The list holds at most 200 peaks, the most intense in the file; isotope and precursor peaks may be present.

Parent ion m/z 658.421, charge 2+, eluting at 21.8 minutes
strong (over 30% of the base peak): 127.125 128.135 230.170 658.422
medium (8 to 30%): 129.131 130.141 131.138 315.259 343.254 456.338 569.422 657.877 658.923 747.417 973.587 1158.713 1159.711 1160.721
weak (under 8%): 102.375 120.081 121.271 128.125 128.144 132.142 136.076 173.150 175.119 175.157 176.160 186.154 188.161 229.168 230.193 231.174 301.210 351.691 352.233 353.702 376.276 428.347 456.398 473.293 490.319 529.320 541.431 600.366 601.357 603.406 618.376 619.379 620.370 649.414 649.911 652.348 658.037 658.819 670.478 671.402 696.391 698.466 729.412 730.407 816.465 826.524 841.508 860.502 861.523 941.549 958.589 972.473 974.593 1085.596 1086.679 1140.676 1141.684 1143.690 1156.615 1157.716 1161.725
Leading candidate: (+229.16)-ILIEQNK(+229.16)
Estimated probability: 99%
Modified residues: a TMT 6/10/11-plex tag on the N-terminus and a TMT 6/10/11-plex tag on K7
Elemental formula: C54[13C]8H108N12[15N]2O16
Matched intensity: 80%
Bond coverage: 6 of 6
From protein: Procollagen-lysine,2-oxoglutarate 5-dioxygenase 1 (PLOD1, P24802)
Location: 398-404
Organism: Gallus gallus
Observed mass: 1314.827 Da
Residues whose order the peaks leave open: none
Matched peaks: 127.125 (reporter), 128.125 (reporter), 128.135 (reporter), 129.131 (reporter), 130.141 (reporter), 131.138 (reporter), 132.142 (reporter M+1), 230.170 (cleaved tag), 231.174 (cleaved tag M+1), 315.259 (a(1)+), 343.254 (b(1)+), 376.276 (y(1)+), 428.347 (a(2)+), 456.338 (b(2)+), 473.293 (y(2)-NH3+), 490.319 (y(2)+), 541.431 (a(3)+), 569.422 (b(3)+), 600.366 (y(3)-H2O+), 618.376 (y(3)+), 619.379 (y(3)+ M+1), 649.414 (precursor-H2O++), 649.911 (precursor-NH3++), 658.422 (precursor++), 658.923 (precursor++ M+1), 698.466 (b(4)+), 729.412 (y(4)-H2O+), 747.417 (y(4)+), 826.524 (b(5)+), 860.502 (y(5)+), 973.587 (y(6)+), 974.593 (y(6)+ M+1)

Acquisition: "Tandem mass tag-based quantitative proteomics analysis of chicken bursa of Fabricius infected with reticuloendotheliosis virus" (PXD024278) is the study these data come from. The sample was taken from Gallus gallus. Bursa ground in liquid nitrogen, TCA/acetone precipitation, SDS lysis, trypsin digestion, TMT labelling and pooling, high-pH reversed-phase fractionation into 6 fractions; nanoLC (EASY-nLC 1000) Q Exactive Plus DDA. The sample: strain: specific-pathogen-free chicken; material: bursa of Fabricius; fraction: 5. The proteins underwent trypsin digestion. Spectra from Q Exactive Plus, fragmentation method HCD.